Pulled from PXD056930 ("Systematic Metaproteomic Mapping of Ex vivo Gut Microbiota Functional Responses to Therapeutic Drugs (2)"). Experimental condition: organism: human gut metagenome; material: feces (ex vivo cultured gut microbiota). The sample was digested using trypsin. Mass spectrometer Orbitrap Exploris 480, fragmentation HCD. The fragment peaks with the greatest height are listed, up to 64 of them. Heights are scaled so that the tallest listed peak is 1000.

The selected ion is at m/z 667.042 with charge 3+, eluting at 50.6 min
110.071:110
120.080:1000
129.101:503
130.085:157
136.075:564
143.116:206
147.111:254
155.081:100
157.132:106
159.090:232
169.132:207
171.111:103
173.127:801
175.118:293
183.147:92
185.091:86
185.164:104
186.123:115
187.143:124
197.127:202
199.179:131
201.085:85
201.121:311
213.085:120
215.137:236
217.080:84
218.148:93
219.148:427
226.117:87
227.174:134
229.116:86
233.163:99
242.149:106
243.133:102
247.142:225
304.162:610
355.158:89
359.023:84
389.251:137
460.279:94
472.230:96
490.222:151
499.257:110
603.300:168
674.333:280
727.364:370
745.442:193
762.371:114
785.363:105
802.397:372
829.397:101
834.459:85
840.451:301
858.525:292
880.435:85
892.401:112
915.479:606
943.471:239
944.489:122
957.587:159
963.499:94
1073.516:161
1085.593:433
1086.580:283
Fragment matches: y1-18 (129.101), y1-17 (130.085), y1 (147.111), a2 (173.127), b2 (201.121), y4 (460.279), b9^2+ (472.230), y7 (745.442), b8 (829.397), y8 (858.525), b9 (943.471), y9 (957.587)
Best match: SLGSNNKQNVVLATIEALK - very likely
Calculated mass: 1998.1110 Da
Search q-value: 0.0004
Measured neutral mass: 1998.104 Da
Order taken from the database: S1-L2, G3-Q8, A13-I15, E16-L18